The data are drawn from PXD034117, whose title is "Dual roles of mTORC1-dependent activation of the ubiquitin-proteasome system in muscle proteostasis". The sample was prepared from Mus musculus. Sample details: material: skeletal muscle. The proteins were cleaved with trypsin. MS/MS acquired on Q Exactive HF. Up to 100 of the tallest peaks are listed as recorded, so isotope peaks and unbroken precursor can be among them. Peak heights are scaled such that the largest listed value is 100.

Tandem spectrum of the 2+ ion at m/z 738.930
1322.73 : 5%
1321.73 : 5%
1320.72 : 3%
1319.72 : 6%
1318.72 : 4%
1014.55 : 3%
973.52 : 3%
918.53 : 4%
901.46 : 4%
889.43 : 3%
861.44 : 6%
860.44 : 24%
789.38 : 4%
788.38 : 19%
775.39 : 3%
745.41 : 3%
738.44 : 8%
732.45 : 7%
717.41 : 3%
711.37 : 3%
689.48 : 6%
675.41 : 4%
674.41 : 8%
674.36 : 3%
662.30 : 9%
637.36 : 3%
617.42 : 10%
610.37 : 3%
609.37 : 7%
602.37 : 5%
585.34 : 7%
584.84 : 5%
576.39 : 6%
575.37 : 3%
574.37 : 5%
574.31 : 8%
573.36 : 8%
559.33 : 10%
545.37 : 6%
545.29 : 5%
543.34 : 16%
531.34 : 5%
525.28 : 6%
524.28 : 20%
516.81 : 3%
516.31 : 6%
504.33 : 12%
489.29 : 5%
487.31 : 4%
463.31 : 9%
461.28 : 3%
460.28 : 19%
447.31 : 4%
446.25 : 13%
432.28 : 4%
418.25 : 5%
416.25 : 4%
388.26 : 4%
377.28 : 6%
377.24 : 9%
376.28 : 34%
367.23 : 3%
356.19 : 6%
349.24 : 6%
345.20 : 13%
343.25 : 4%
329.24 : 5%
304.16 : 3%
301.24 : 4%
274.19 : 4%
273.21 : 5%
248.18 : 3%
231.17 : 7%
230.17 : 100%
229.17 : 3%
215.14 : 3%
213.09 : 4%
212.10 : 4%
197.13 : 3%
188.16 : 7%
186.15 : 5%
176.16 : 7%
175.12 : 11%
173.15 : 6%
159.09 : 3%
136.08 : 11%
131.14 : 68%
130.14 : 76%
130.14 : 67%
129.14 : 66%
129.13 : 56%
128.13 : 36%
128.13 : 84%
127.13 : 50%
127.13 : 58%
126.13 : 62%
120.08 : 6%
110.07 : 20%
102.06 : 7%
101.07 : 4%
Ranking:
  (tmt)-WEQDILSK(tmt): 0.99
PTMs: a TMT 6/10/11-plex tag on the N-terminus and a TMT 6/10/11-plex tag on K8
Elemental formula: C62[13C]8H111N13[15N]2O19
Intensity explained: 64%
Bond coverage: 6 of 7
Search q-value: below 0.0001
Measured neutral mass: 1475.845 Da
Order taken from the database: Q3-D4
Ions assigned: imm. Q at 101.07 | imm. E at 102.06 | reporter ion at 126.13 | reporter ion at 127.13 | reporter ion at 127.13 | reporter ion at 128.13 | reporter ion at 128.13 | reporter ion at 129.13 | reporter ion at 129.14 | reporter ion at 130.14 | reporter ion at 130.14 | reporter ion at 131.14 | imm. W at 159.09 | tag ion at 230.17 | tag ion isotope at 231.17 | y1+ at 376.28 | y1+ isotope at 377.28 | a1+ at 388.26 | b1+ at 416.25 | y2+ at 463.31 | b2+ at 545.29 | y3+ at 576.39 | y4+ at 689.48 | b4+ at 788.38 | b4+ isotope at 789.38 | b5+ at 901.46 | b6+ at 1014.55